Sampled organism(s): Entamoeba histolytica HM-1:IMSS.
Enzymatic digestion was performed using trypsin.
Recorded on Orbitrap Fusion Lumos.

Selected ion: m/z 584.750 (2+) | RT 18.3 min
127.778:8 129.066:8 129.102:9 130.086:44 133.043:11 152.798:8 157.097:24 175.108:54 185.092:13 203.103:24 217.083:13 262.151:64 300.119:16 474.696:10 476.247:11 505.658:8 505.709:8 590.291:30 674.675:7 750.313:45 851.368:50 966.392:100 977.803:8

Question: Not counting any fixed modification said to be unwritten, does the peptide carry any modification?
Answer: Yes, this peptide has carbamidomethylation on C5.

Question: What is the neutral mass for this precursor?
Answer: 1167.485 Da, where the mass equals 2 times (m/z − 1.00728).

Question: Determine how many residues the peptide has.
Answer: It has 10 residues.

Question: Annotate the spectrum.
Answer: 262.151 [y2 +SR], 476.247 [y4 +VD], 590.291 [y5 +N], 851.368 [y7 +TC(+57.02)], 966.392 [y8 +D], 203.103 [b2 +TT], 474.696 [y8-H2O++], 185.092 [b2-H2O], 300.119 [b3-H2O], 175.108 [a2], 217.083 [int TD], 133.043 [Imm-C(cam)]

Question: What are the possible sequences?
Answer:
1. TTDTC(+57.02)NVDSR, 99%

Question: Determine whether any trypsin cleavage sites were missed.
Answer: Zero.

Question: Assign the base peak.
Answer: At m/z 966.392: y8, corresponding to the last 8 residues (DTCNVDSR), charge 1+.